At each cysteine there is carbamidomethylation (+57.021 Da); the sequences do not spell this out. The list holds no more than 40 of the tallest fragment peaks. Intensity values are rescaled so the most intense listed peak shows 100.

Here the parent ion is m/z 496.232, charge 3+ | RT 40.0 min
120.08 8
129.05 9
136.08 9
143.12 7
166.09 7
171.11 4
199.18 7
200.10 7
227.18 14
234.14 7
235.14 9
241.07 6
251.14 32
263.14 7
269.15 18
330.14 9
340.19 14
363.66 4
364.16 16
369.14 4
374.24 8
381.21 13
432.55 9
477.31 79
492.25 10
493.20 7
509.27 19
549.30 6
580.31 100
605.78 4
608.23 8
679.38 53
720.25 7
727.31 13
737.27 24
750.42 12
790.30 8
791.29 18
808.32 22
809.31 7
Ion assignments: 234.14: y2; 381.21: y3; 509.27: y4; 580.31: y5; 679.38: y6; 340.19: y6²⁺; 750.42: y7; 330.14: b3; 493.20: b4; 608.23: b5; 737.27: b6; 808.32: b7; 492.25: y4-NH3; 720.25: b6-NH3; 790.30: b7-H2O; 791.29: b7-NH3; 143.12: internal-AV-CO; 171.11: internal-AV; 200.10: internal-AQ; 120.08: F immonium; 136.08: Y immonium
Suggested sequence: NSQYDEAVAQFSK
Confidence in the match: secure, 99%
Competing matches: none
Mods: none | Molecular formula: C64H95N17O24 | Calculated mass: 1485.6736 Da | Share of listed intensity explained: 59% | Cleavages seen: 9 of 12 | From protein: Nuclear autoantigenic sperm protein (NASP, P49321) | Neutral mass: 1485.674 Da

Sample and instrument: Sample species: Homo sapiens. Ions fragmented via HCD.